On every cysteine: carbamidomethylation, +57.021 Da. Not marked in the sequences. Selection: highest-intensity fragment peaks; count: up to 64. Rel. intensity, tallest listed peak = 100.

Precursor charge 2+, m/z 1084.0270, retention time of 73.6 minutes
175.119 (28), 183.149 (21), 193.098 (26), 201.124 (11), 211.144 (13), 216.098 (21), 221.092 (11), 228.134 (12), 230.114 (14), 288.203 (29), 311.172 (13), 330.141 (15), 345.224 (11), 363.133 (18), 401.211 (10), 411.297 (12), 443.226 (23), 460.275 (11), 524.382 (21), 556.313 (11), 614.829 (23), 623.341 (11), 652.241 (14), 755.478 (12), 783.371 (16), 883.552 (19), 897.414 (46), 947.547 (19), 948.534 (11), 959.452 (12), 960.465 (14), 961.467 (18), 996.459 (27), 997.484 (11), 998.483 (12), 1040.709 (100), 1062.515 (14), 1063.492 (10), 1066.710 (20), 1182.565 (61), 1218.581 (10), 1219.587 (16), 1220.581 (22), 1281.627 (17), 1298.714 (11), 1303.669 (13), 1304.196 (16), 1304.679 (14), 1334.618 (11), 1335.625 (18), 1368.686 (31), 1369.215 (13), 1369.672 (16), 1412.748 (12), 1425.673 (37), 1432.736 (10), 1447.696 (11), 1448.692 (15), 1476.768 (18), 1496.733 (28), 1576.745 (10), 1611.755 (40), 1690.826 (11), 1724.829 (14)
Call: ISQNLDAGSVWVNCYDVVK 0.99
Molecular formula: C95H147N25O31S
Monoisotopic mass: 2166.0416 Da
Share of listed intensity explained: 33%
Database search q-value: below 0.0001
Precursor neutral mass: 2166.039 Da
Residues the ladder does not order: I1-S2, Q3-N4, W11-V12, D16-K19
Fragment ions:
175.119 28 unknown
183.149 21 unknown
193.098 26 unknown
201.124 11 b2
211.144 13 unknown
216.098 21 int. AGS
221.092 11 unknown
228.134 12 unknown
230.114 14 unknown
288.203 29 unknown
311.172 13 b3-H2O
330.141 15 int. SQN
345.224 11 unknown
363.133 18 unknown
401.211 10 unknown
411.297 12 unknown
443.226 23 b4
460.275 11 y4
524.382 21 unknown
556.313 11 b5
614.829 23 unknown
623.341 11 y5
652.241 14 unknown
755.478 12 unknown
783.371 16 y6
883.552 19 unknown
897.414 46 y7
947.547 19 unknown
948.534 11 unknown
959.452 12 unknown
960.465 14 unknown
961.467 18 unknown
996.459 27 unknown
997.484 11 unknown
998.483 12 unknown
1040.709 100 unknown
1062.515 14 unknown
1063.492 10 unknown
1066.710 20 unknown
1182.565 61 y9
1218.581 10 unknown
1219.587 16 unknown
1220.581 22 unknown
1281.627 17 y10
1298.714 11 unknown
1303.669 13 unknown
1304.196 16 unknown
1304.679 14 unknown
1334.618 11 unknown
1335.625 18 unknown
1368.686 31 y11
1369.215 13 unknown
1369.672 16 unknown
1412.748 12 unknown
1425.673 37 y12
1432.736 10 unknown
1447.696 11 unknown
1448.692 15 unknown
1476.768 18 unknown
1496.733 28 y13
1576.745 10 unknown
1611.755 40 y14
1690.826 11 unknown
1724.829 14 y15

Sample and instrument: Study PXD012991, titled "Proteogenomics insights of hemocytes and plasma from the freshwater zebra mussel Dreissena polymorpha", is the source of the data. Sample organism: Dreissena polymorpha. The digesting enzyme was trypsin. The data come from Q Exactive.